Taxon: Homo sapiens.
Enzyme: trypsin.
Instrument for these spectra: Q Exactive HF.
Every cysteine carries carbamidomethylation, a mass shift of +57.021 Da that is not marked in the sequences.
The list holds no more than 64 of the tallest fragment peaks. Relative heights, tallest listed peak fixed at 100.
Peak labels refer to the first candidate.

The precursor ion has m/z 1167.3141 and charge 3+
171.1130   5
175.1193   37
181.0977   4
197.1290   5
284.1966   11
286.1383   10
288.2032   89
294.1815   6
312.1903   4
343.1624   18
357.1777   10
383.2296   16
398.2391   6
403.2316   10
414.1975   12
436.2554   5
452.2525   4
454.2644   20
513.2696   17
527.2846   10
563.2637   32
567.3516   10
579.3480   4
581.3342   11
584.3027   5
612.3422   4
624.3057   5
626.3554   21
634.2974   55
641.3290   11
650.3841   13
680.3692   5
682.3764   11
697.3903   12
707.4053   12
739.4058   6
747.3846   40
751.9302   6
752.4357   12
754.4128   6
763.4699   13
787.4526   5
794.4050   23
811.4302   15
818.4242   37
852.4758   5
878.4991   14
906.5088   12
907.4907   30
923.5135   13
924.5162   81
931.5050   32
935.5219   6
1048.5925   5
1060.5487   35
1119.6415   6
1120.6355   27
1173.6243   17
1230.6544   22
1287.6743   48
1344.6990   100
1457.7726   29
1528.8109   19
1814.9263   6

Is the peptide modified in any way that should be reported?
Modifications to report: none.

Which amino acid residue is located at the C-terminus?
Arginine [R].

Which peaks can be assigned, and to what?
b2 (171.1130), y1 (175.1193), internal PV (197.1290), b3 (284.1966), internal IDG (286.1383), y2 (288.2032), internal PVP (294.1815), internal PTI (312.1903), internal IND (343.1624), internal AIDG (357.1777), internal PTIA (383.2296), b4 (398.2391), y3 (403.2316), internal NDIA (414.1975), internal PTIAA (454.2644), b5 (513.2696), y4 (563.2637), internal PTIAAI (567.3516), internal PVPTIA (579.3480), b6 (626.3554), y5 (634.2974), b7-NH3 (680.3692), b7 (697.3903), y6 (747.3846), b8-NH3 (794.4050), b8 (811.4302), y7 (818.4242), b9-H2O (906.5088), y18 2+ (907.4907), b9 (924.5162), y8 (931.5050), y9 (1060.5487), b11 (1120.6355), y10 (1173.6243), y11 (1230.6544), y12 (1287.6743), y13 (1344.6990), y14 (1457.7726), y15 (1528.8109)

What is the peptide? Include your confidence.
* AVINDIANLPVPTIAAIDGLALGGGLELALACDIR (firm, 99%)

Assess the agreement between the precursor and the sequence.
The m/z calculates to 1167.3113, so the error is +2.4 ppm.